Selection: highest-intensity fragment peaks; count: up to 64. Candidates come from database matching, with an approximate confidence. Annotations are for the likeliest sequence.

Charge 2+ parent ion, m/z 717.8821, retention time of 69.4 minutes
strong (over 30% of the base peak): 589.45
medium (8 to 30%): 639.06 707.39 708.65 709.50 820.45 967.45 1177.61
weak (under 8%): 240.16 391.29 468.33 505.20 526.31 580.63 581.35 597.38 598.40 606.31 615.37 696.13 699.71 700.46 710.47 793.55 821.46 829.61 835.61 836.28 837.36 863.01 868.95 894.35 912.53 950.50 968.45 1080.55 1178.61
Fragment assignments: 240.16 = b(3)-H2O | 468.33 = b(5) | 505.20 = y(4) | 589.45 = y(10)++ | 597.38 = b(6)-H2O | 598.40 = b(6)-H2O iso1 | 606.31 = y(5) | 615.37 = b(6) | 639.06 = y(11)++ | 700.46 = a(7) | 707.39 = y(6) | 708.65 = precursor-H2O++ | 820.45 = y(7) | 821.46 = y(7) iso1 | 912.53 = b(9)-H2O | 967.45 = y(8) | 968.45 = y(8) iso1 | 1177.61 = y(10) | 1178.61 = y(10) iso1
Peptide matches:
* ASVPLFITTNSER: near certain
Calculated monoisotopic mass: 1433.7514 Da; Error: -1.3 ppm; From protein: Pyruvate kinase (pyk, O51323); Residues the ladder does not order: A1-S2, P4-L5, N10-R13

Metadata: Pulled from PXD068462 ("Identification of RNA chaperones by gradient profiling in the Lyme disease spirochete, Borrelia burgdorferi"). In terms of species, the sample is from Borreliella burgdorferi. Sample details: run type: fraction series; strain: B31-5A4; material: cell lysate; medium: BSK-II medium; extract: glycerol gradient 10-40% fraction; fraction: fraction 4. Enzyme used for proteolysis: trypsin. Acquisition details: instrument LTQ Orbitrap Velos, fragmentation CID. Expect fragment mass errors of up to 0.5 m/z.